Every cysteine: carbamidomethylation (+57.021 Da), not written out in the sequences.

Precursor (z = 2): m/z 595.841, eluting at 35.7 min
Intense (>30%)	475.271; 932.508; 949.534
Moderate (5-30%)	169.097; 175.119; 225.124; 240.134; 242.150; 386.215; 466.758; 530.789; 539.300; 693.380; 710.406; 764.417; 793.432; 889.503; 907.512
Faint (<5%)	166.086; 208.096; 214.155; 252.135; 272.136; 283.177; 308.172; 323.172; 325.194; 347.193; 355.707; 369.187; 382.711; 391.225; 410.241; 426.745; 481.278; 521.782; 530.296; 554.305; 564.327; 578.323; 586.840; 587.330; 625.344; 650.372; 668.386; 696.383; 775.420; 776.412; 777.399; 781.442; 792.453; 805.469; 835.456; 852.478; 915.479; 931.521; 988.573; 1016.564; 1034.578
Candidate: IQPAAPARPNR (99%)
Matched intensity: 82%; Protein: L-malyl-CoA/beta-methylmalyl-CoA lyase (mclA, Q5LMF5); Location: 5-15; Taxon: Ruegeria pomeroyi
Fragment assignments:
169.097,int PA
175.119,y1
214.155,a2
225.124,b2-NH3
240.134,int PAA
242.150,b2
272.136,y2-NH3
347.193,y6-NH3(2+)
355.707,y6(2+)
369.187,y3-NH3
382.711,y7-NH3(2+)
386.215,y3
391.225,y7(2+)
410.241,b4
426.745,y8(2+)
466.758,y9-NH3(2+)
475.271,y9(2+)
481.278,b5
530.789,y10-NH3(2+)
539.300,y10(2+)
564.327,int PAAPAR
586.840,p-H2O(2+)
587.330,p-NH3(2+)
693.380,y6-NH3
710.406,y6
764.417,y7-NH3
781.442,y7
805.469,b8
835.456,y8-NH3
852.478,y8
932.508,y9-NH3
949.534,y9
988.573,a10
1016.564,b10

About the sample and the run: The study covers Alteromonas macleodii and Ruegeria pomeroyi DSS-3. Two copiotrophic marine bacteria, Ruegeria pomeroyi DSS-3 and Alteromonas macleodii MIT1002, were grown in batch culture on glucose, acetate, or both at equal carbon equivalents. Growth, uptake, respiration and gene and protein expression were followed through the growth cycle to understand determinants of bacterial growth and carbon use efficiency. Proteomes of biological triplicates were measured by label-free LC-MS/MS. Conditions of this sample: strain: DSS-3; material: cells; medium: acetate. Cleavage enzyme: trypsin. The data come from Orbitrap Fusion.